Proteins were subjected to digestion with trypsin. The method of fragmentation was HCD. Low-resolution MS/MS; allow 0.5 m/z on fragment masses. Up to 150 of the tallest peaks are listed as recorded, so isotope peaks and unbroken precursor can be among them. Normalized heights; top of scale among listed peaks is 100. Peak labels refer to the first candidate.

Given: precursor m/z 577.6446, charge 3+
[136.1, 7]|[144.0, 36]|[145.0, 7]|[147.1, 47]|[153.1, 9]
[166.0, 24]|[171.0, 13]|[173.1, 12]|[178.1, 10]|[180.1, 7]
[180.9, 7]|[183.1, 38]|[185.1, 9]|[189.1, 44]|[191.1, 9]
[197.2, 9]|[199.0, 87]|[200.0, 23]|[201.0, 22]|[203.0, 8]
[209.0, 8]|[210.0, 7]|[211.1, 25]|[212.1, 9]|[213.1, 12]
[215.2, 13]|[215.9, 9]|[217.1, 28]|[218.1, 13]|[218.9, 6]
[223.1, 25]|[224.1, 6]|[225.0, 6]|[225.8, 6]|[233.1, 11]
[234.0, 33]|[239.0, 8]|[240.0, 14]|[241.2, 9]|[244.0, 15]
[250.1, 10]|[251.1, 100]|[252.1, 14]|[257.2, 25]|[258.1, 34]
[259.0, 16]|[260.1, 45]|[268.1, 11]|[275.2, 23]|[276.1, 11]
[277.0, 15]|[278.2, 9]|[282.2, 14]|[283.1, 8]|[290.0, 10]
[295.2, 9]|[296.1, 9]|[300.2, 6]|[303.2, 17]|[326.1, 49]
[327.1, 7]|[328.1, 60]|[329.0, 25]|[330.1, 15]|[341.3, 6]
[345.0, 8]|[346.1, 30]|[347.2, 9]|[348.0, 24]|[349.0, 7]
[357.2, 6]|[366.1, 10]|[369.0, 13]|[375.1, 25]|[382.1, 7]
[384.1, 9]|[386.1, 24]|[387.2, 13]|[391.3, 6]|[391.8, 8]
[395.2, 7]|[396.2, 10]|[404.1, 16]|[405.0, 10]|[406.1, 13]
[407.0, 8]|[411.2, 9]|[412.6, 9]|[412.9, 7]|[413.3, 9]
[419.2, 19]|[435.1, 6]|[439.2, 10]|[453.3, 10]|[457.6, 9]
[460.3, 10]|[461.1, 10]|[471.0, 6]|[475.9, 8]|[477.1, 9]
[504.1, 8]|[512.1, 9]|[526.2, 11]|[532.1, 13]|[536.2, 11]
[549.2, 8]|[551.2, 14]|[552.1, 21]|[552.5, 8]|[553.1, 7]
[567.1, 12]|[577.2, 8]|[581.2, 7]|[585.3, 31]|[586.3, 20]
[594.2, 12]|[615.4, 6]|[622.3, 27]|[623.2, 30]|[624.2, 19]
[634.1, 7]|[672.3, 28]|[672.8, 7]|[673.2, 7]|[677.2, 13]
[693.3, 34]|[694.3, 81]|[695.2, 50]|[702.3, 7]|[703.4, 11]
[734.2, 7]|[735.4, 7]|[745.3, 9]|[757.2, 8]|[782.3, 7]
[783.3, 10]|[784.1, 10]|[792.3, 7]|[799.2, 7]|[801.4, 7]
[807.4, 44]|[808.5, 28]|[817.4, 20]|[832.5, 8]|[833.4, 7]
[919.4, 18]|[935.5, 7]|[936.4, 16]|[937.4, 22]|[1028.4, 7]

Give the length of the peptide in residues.
16 residues long.

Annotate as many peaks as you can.
147.1 [y1 +K], 260.1 [y2 +I], 375.1 [y3 +D], 585.3 [y5 +PI], 672.3 [y6 +S], 1028.4 [y9 +NNQ], 251.1 [b2 +LH], 703.4 [b7], 817.4 [b8 +N], 622.3 [b12++], 357.2 [y3-H2O], 782.3 [y7-H2O]

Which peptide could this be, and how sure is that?
LHPIANGNNQSPIDIK
Probability: 99%

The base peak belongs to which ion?
m/z 251.1 corresponds to b2, i.e. the first 2 residues (LH), charge 1+.

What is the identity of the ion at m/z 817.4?
m/z 817.4 corresponds to b8, i.e. the first 8 residues (LHPIANGN), charge 1+.

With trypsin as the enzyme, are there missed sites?
No missed cleavages.